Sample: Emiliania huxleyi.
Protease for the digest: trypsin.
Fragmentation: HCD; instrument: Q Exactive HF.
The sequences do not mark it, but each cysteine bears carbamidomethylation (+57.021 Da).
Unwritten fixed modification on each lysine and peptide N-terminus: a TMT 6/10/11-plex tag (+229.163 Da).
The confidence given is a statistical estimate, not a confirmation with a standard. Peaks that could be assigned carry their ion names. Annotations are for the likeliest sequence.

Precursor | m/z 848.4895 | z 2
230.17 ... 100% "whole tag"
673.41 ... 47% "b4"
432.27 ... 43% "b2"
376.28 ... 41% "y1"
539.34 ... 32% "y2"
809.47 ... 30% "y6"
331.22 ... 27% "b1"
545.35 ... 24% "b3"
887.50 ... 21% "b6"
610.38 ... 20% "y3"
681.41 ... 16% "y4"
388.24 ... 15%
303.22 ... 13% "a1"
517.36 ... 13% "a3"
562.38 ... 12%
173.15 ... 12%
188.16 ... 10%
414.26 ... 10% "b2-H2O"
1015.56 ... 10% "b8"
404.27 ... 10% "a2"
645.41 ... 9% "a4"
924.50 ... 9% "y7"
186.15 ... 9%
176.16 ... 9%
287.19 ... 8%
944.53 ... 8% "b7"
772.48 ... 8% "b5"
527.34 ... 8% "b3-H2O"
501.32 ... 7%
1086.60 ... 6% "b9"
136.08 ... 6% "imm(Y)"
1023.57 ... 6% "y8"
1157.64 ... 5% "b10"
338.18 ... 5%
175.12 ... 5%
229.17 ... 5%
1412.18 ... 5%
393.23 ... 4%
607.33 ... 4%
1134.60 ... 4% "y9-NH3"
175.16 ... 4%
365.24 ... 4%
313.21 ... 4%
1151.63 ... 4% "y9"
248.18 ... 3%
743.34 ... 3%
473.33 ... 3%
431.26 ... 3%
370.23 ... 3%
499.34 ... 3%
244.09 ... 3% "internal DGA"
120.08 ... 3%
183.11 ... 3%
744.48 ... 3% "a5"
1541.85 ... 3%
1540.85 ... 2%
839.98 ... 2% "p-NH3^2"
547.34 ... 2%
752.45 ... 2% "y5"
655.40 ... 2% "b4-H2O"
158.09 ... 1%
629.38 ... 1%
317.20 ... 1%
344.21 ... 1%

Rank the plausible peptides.
  TTLQVDGAAAYK (prob. 99%)

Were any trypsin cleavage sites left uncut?
There are none.